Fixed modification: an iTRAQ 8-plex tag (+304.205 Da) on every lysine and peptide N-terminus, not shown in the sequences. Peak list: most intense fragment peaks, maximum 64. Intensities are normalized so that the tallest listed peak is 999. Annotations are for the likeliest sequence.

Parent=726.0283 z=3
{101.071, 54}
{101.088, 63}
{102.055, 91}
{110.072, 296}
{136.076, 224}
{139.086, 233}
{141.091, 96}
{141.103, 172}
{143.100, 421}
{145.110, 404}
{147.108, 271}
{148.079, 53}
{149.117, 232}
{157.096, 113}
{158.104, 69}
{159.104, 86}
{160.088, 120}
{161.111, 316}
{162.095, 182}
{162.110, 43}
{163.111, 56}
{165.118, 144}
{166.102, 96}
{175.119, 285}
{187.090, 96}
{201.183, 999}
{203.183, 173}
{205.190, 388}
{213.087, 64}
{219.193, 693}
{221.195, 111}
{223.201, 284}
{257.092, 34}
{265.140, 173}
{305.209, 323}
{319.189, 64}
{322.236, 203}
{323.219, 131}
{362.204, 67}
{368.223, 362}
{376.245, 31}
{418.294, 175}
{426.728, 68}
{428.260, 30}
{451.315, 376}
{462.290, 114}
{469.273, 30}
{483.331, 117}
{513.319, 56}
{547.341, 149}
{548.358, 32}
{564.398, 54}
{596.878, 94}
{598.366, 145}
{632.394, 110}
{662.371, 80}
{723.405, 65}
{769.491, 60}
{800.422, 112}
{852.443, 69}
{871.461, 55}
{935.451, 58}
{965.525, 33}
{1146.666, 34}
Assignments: imm E (102.055) | y1 (175.119) | cleaved tag (305.209) | b3(2+) (362.204) | b4(2+) (426.728) | y4-CH4SO (428.260) | y6-CH4SO (598.366) | y6 (662.371) | b3 (723.405) | y8-CH4SO (800.422) | b4 (852.443) | y9-CH4SO (871.461) | y9 (935.451) | b5 (965.525)
Best hit: RFDEIM(ox)EASDGIM(ox)VAR
Confidence in the match: 90%
PTMs: oxidation on M6 and oxidation on M13
Elemental formula: C84[13C]7H150N25[15N]O31S2
Monoisotopic mass: 2175.0607 Da
Mass error: +1.1 ppm
Observed mass: 2175.063 Da
Residues the ladder does not order: R1-D3, M6-E7, A8-D10, G11-A15

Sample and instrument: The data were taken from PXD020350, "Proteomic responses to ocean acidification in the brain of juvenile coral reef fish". The sample comes from Acanthochromis polyacanthus. The sample: material: whole brain; time: juvenile, 5 weeks old; extract: protein, tryptic peptides, SCX fractionated; mixed channels: control and elevated CO2 (short-term, long-term, inter-generational) for sensitive and tolerant parental phenotypes. Enzymatic digestion was performed using trypsin. Source instrument: Q Exactive HF.